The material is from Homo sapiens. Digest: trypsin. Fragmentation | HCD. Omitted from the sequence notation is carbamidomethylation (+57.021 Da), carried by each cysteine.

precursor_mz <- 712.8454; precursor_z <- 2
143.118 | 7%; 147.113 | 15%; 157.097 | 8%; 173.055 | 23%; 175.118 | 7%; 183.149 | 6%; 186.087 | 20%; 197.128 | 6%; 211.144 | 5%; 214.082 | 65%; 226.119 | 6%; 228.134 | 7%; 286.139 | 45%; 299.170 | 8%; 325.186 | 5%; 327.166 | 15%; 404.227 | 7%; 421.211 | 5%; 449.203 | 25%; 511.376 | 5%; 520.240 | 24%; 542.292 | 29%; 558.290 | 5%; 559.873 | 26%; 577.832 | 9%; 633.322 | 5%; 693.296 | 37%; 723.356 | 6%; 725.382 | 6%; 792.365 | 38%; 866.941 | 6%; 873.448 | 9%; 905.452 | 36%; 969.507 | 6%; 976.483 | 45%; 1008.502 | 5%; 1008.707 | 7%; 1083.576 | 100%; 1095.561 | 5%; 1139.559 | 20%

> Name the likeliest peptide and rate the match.
[+43.0058]-Q[+0.9840]LYALVCETQR 0.99

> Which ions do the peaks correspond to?
173.055 b1, 175.118 y1, 286.139 b2, 404.227 y3, 421.211 a3, 449.203 b3, 520.240 b4, 633.322 b5, 693.296 y5, 792.365 y6, 905.452 y7, 976.483 y8, 1139.559 y9

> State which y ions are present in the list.
y1, y3, y5, y6, y7, y8 and y9.

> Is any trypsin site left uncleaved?
No missed sites.

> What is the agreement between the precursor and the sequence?
Referenced to the computed m/z of 712.8456, the error is -0.2 ppm.

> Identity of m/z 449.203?
Identity of m/z 449.203: b3 - the first 3 residues (QLY), charge 1+.